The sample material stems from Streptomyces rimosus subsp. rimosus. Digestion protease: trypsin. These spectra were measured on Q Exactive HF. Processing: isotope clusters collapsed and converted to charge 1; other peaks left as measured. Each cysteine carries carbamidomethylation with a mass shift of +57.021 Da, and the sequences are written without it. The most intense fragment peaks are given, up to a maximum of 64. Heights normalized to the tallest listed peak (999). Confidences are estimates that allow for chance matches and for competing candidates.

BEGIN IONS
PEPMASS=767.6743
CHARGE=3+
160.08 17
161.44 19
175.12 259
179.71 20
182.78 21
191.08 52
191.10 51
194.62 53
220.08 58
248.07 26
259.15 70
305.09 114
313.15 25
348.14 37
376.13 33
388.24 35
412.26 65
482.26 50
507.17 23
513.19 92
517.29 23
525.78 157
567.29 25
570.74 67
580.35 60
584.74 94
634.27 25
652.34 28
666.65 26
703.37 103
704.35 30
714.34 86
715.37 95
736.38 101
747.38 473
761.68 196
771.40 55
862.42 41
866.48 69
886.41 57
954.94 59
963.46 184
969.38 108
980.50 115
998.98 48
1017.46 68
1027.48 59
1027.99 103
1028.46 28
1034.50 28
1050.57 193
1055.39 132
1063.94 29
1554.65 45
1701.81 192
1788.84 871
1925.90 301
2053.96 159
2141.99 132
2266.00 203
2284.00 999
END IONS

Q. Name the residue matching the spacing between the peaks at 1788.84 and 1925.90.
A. The gap amounts to 137.06; the matching residue is histidine (H) at residue mass 137.06.

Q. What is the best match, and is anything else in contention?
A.
1. CSGAHSCTHGLVTADTEEGRR: confident, 99%

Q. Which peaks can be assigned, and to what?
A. 1788.84 [y16], 747.38 [y6], 1925.90 [y17], 175.12 [y1], 761.68 [p-H2O 3+], 1701.81 [y15], 963.46 [y17 2+], 2053.96 [y19], 1055.39 [b10], 305.09 [b3], 1027.99 [y19 2+ M+1], 584.74 [b11 2+], 513.19 [b5], 714.34 [y20 3+], 259.15 [y4 2+], 1017.46 [y9-NH3], 954.94 [y17-NH3 2+], 1027.48 [y19 2+], 220.08 [a2], 886.41 [y16-NH3 2+], 771.40 [y14 2+], 194.62 [y3 2+], 998.98 [y18 2+], 1554.65 [b15], 862.42 [y7], 348.14 [a4], 388.24 [y3], 376.13 [b4], 1063.94 [b20 2+], 652.34 [y12 2+], 1034.50 [y9], 248.07 [b2], 634.27 [b12 2+], 567.29 [y10 2+], 517.29 [y4]